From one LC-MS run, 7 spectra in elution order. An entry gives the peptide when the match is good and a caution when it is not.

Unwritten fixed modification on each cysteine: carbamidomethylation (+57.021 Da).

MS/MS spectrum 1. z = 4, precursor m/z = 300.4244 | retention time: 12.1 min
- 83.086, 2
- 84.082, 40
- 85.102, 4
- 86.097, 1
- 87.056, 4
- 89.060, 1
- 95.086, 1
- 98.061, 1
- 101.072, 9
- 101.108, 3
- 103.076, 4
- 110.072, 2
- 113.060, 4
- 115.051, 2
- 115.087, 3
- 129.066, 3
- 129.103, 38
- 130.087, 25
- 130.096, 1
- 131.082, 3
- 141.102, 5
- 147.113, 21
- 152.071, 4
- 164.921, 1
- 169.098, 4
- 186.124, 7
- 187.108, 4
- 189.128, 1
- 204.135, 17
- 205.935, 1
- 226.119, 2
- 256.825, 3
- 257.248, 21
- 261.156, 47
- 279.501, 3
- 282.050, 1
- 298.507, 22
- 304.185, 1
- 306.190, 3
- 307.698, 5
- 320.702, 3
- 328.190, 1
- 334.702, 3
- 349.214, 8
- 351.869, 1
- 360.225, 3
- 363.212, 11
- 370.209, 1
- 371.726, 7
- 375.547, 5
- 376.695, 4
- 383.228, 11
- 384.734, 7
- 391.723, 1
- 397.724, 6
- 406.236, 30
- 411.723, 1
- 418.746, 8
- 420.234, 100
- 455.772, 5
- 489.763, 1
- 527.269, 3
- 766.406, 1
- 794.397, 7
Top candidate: GAR[Dimethyl]GGR[Dimethyl]GGNVGGK [strong]
Modifications: dimethylation on R3 and dimethylation on R6 | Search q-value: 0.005
Fragment ions: 84.082 imm. K-NH3 | 87.056 imm. N | 101.072 a2 | 101.108 imm. K | 115.051 int. GG | 129.066 b2 | 129.103 y1-H2O | 130.087 y1-NH3 | 131.082 y3++ | 147.113 y1 | 186.124 y2-H2O | 187.108 y2-NH3 | 204.135 y2 | 261.156 y3 | 306.190 b6++ | 334.702 b7++ | 360.225 y4 | 363.212 b8++ | 411.723 b9-NH3++ | 420.234 b9++ | 489.763 b11-NH3++

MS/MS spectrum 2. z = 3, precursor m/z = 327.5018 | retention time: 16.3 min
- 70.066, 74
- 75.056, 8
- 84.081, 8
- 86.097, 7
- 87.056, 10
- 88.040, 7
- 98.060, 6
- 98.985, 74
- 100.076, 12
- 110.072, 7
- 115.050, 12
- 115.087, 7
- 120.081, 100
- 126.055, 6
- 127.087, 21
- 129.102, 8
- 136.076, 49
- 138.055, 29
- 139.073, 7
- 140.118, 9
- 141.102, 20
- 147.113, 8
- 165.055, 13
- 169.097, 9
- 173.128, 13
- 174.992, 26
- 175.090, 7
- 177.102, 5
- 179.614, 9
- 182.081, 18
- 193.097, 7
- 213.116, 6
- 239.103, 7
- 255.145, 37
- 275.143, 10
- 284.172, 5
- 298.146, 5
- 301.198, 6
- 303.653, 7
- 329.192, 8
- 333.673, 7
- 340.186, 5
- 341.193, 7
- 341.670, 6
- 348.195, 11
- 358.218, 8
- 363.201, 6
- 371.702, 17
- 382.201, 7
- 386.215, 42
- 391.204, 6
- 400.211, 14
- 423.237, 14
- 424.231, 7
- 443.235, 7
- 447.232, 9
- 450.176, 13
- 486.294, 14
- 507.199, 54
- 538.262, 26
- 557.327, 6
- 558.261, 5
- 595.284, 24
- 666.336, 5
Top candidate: SR[Dimethyl]GGYGGDR[Dimethyl] [strong]
Modifications: dimethylation on R2 and dimethylation on R9 | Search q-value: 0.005
Fragment ions: 88.040 imm. D | 136.076 imm. Y | 255.145 b2-NH3 | 275.143 b5++ | 298.146 y5++ | 301.198 a3 | 303.653 b6++ | 329.192 b3 | 358.218 a4 | 386.215 b4 | 447.232 y8++ | 595.284 y5

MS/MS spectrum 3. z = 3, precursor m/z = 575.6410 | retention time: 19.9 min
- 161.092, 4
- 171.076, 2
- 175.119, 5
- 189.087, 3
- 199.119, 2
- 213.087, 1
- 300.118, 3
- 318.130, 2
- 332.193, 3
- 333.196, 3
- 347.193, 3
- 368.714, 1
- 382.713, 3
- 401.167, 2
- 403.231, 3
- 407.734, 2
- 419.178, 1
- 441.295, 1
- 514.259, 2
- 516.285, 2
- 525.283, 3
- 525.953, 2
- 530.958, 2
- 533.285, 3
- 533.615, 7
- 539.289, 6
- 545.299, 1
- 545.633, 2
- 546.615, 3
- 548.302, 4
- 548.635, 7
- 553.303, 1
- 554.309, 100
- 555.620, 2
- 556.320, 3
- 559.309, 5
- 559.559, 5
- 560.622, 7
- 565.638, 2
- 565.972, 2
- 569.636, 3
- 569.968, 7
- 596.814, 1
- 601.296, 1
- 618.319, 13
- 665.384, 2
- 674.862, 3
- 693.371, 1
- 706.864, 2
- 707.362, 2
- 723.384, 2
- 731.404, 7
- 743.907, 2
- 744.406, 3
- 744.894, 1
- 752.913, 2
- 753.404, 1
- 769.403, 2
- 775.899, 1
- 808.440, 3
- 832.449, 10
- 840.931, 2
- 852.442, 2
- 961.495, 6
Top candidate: QR[Dimethyl]GVSHAM[Oxidation]GGR[Dimethyl]GGINR [weak]
Fragment ions: 175.119 y1 | 347.193 b6++ | 382.713 b7++ | 407.734 y8++ | 516.285 y5 | 539.289 b5-NH3 | 554.309 precursor-CH4SO+++ | 556.320 b5 | 569.636 precursor-H2O+++ | 569.968 precursor-NH3+++ | 596.814 b11-NH3++ | 665.384 a6 | 674.862 y14-CH4SO++ | 693.371 b6 | 706.864 y14++ | 707.362 y14++ iso1 | 775.899 b15++ | 961.495 y9

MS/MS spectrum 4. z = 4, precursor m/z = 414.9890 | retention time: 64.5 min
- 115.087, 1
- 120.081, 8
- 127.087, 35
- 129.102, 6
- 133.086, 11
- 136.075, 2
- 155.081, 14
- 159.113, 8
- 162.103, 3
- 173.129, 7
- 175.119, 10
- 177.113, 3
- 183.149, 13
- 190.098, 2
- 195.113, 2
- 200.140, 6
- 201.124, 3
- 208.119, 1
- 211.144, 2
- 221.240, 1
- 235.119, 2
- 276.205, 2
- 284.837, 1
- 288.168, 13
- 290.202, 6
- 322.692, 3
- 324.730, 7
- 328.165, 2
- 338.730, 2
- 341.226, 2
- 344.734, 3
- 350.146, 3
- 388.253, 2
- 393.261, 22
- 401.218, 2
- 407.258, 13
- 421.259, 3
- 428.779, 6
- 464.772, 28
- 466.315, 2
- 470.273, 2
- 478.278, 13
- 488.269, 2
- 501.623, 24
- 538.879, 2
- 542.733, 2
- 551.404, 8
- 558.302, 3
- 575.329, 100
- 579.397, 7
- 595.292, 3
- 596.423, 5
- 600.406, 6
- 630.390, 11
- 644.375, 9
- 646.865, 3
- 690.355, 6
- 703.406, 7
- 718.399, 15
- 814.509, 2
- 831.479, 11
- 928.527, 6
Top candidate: GPPLAR[Dimethyl]LPHDPGVFR [moderate]
Fragment ions: 120.081 imm. F | 127.087 a2 | 155.081 b2 | 175.119 y1 | 183.149 int. PL-CO | 195.113 int. PP | 211.144 int. PL | 235.119 int. PH | 288.168 y5++ | 350.146 int. PHD | 401.218 int. PGVF | 421.259 y3 | 466.315 int. PLAR[Dimethyl] | 478.278 y4 | 501.623 y13+++ | 558.302 y5-NH3 | 575.329 y5 | 579.397 int. PLAR[Dimethyl]L | 646.865 y11++ | 690.355 y6 | 703.406 y12++

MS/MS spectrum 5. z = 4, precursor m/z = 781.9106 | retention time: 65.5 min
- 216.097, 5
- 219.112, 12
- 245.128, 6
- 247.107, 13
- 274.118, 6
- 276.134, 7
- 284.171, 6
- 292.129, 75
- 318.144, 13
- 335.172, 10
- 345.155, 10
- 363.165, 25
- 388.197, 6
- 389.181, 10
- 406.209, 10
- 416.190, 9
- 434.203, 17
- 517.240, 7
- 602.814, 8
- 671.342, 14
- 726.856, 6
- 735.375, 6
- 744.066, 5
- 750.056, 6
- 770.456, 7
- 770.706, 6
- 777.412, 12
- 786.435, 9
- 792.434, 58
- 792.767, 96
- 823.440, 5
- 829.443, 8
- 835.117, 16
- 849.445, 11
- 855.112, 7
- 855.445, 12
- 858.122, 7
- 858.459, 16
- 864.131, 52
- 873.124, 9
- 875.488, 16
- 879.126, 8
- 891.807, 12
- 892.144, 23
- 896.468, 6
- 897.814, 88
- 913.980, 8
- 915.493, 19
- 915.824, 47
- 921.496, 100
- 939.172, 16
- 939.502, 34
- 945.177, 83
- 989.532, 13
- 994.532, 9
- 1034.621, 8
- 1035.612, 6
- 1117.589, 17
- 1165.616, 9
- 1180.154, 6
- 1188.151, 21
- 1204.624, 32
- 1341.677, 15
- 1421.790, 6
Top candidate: SGFAATSQPGPR[Dimethyl]LPFIQHSQNPR[Dimethyl]FYHK [moderate]
Fragment ions: 216.097 int. SQ | 219.112 int. FA | 245.128 int. PF | 274.118 b3-H2O | 276.134 int. GFA | 284.171 y2 | 292.129 b3 | 335.172 a4 | 345.155 b4-H2O | 363.165 b4 | 406.209 a5 | 416.190 b5-H2O | 434.203 b5 | 517.240 b6-H2O | 602.814 y9++ | 671.342 y10++ | 726.856 y11-NH3++ | 735.375 y11++ | 777.412 precursor-H2O++++ | 792.434 y19+++ | 792.767 y19+++ iso1 | 835.117 y20+++ | 858.459 y6-NH3 | 864.131 y21+++ | 875.488 y6 | 897.814 y22+++ | 913.980 y14++ | 921.496 y23+++ | 945.177 y24+++ | 989.532 y7 | 1117.589 y8 | 1188.151 y19++ | 1204.624 y9 | 1341.677 y10

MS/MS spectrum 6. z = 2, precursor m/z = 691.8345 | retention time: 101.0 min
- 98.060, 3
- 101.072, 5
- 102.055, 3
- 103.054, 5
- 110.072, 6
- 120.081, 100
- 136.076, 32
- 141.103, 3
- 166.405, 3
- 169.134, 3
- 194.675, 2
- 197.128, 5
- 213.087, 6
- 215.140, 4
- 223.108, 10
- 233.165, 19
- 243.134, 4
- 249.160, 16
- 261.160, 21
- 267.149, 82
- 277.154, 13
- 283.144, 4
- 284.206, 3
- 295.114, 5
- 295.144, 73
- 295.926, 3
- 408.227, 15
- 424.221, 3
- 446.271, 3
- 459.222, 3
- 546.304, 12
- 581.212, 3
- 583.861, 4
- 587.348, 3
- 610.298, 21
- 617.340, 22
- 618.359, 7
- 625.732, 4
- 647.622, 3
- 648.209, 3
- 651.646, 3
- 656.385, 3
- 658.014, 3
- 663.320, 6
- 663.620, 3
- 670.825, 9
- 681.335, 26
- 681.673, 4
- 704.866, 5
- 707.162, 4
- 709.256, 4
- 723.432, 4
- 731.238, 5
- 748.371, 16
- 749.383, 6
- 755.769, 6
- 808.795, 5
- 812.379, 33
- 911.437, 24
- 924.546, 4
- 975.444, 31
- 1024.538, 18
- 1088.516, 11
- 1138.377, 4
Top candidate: FFLYMAPR[Dimethyl]YM[Oxidation] [strong]
Modifications: dimethylation on R8 and oxidation on M10 | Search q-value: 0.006
Fragment ions: 102.055 y1-CH4SO | 120.081 imm. F | 136.076 imm. Y | 233.165 int. FL-CO | 249.160 int. LY-CO | 261.160 int. FL | 267.149 a2 | 277.154 int. LY | 295.144 b2 | 408.227 b3 | 424.221 int. FLY | 546.304 y4-CH4SO | 610.298 y4 | 617.340 y5-CH4SO | 681.335 y5 | 812.379 y6 | 911.437 y7-CH4SO | 975.444 y7 | 1088.516 y8

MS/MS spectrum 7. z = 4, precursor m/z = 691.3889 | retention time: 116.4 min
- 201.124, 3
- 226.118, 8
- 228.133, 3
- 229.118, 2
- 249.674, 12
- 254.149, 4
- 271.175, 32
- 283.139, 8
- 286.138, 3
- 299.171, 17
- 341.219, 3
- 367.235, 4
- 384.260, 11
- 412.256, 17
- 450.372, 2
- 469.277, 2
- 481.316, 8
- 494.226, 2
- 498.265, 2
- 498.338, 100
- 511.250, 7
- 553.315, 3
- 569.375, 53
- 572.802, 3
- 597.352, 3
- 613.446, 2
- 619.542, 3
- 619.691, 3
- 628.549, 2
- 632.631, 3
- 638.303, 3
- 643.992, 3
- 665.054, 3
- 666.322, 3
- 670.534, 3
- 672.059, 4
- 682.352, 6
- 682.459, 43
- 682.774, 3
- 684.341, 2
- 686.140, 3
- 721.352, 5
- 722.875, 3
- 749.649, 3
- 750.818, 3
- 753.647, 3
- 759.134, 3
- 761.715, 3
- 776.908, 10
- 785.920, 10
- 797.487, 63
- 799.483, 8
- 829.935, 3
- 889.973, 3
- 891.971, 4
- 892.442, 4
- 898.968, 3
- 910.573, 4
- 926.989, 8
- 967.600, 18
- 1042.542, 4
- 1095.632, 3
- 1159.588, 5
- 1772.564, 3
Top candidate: [Dimethyl]-AGGLLGTGSGLNLRM[Oxidation]AGPQGLDLAPILR [weak]
Fragment ions: 201.124 int. LD-CO | 226.118 int. PQ | 228.133 int. LN | 229.118 int. LD | 249.674 y4++ | 271.175 y2-NH3 | 283.139 int. GPQ | 286.138 int. GLD | 299.171 int. QGL | 341.219 int. LNL | 384.260 y3-NH3 | 481.316 y4-NH3 | 498.338 y4 | 511.250 int. PQGLD | 569.375 y5 | 682.459 y6 | 776.908 b17-H2O++ | 785.920 b17++ | 797.487 y7 | 889.973 b19-NH3++ | 910.573 y8 | 926.989 b20++ | 967.600 y9

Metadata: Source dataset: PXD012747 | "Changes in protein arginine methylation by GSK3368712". The sample originates from Homo sapiens. The protease used was trypsin. Fragmentation mode: HCD.